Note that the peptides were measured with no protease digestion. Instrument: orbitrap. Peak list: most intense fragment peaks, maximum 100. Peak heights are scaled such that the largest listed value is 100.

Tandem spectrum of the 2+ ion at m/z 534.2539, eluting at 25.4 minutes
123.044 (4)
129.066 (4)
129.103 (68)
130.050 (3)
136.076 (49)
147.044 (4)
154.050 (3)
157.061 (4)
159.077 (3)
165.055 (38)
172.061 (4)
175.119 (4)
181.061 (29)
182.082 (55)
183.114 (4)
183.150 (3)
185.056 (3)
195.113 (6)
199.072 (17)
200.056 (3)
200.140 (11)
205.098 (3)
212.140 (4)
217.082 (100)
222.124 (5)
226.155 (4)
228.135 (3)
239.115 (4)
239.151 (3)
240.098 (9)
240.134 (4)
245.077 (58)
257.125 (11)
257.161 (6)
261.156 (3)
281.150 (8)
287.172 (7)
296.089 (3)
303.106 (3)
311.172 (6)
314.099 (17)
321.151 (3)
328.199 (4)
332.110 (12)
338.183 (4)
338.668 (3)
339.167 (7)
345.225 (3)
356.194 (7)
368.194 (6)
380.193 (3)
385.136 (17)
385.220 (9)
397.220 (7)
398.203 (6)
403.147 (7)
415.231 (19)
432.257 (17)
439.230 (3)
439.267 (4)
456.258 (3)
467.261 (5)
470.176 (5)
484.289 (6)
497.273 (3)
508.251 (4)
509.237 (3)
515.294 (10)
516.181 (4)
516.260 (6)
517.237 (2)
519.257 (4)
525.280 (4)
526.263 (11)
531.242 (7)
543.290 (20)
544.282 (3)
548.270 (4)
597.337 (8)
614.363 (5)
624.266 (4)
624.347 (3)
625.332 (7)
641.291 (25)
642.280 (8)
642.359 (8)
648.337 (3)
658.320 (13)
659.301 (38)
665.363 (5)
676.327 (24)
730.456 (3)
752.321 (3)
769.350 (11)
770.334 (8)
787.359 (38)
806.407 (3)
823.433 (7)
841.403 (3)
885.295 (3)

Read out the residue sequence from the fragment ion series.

The precursor at m/z 534.2539 with charge 2+ has a neutral mass of 1066.493 Da.

Start at 19.018 (water plus a proton) and follow the y series from the C-terminus:
y1 182.082: +163.064 = Y
y2 281.150: +99.068 = V
y? 665.363: +384.213 = an unread stretch
y? 823.433: +158.070 = a gap (could be A + S, or G + T, in either order)
Last y ion to MH+: 244.07 = a gap (could be D + E, in either order)

b ladder, read from the N-terminal end, beginning with a proton (1.007):
b2 245.077: +244.070 = a gap (could be D + E, or M(+15.99) + P, in either order)
b3 332.110: +87.033 = S
b4 403.147: +71.037 = A
b5 531.242: +128.095 = K
b6 659.301: +128.059 = Q
b7 787.359: +128.058 = Q
Going from the last b ion to the whole peptide (MH+ minus water): 262.13 = a gap (could be V + Y, in either order)

From these steps alone: <gap 244.070>SAKQQVY.

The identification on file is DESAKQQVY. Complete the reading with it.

244.070 Da is DE, whose residues add up to 244.070.
Calculated mass 1066.493 Da; observed 1066.493 Da.

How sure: high, 99%
Annotation: y1+ at 182.082; y2+ at 281.150; y5+ at 665.363; y7+ at 823.433; b2+ at 245.077; b3+ at 332.110; b4+ at 403.147; b5+ at 531.242; b6+ at 659.301; b7+ at 787.359; y4-H2O+ at 519.257; y5-NH3+ at 648.337; y7-NH3+ at 806.407; b3-H2O+ at 314.099; b4-H2O+ at 385.136; b6-H2O+ at 641.291; b6-NH3+ at 642.280; b6-H2O++ at 321.151; b7-H2O+ at 769.350; b7-NH3+ at 770.334; a2+ at 217.082; int(SA) at 159.077; int(AK) at 200.140; int(QV) at 228.135; int(QQ) at 257.125; int(KQ) at 257.161; int(SAK) at 287.172; int(AKQ) at 328.199; int(QQV) at 356.194; int(KQQ) at 385.220; int(SAKQ) at 415.231; int(AKQQ) at 456.258; int(KQQV) at 484.289; Imm-Y at 136.076